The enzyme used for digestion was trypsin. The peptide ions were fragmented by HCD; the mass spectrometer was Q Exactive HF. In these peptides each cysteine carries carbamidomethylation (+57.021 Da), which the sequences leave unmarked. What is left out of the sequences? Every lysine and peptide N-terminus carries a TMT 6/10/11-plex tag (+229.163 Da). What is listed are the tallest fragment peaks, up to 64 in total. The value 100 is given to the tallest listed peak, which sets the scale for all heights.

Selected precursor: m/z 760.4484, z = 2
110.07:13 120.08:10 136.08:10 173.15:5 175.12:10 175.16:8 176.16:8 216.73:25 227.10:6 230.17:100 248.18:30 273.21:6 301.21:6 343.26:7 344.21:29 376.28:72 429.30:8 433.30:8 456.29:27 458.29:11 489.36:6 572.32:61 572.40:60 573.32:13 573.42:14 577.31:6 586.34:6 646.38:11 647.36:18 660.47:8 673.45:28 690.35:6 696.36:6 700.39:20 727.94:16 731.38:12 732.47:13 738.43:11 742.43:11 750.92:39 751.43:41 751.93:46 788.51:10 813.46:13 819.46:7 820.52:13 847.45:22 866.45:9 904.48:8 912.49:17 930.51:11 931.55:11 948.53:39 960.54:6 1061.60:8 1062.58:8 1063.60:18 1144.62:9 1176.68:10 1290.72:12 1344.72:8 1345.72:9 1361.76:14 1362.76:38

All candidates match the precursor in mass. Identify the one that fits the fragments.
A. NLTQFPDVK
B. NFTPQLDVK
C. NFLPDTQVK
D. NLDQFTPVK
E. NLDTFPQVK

NLDQFTPVK (D).

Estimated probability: 99%
Assignments: imm F at 120.08 | intact tag at 230.17 | b1 at 344.21 | y1 at 376.28 | a2 at 429.30 | b3 at 572.32 | y3 at 572.40 | b4 at 700.39 | p-NH3++ at 751.93 | b5 at 847.45 | y6-NH3 at 931.55 | y7 at 1063.60 | b8 at 1144.62 | y8 at 1176.68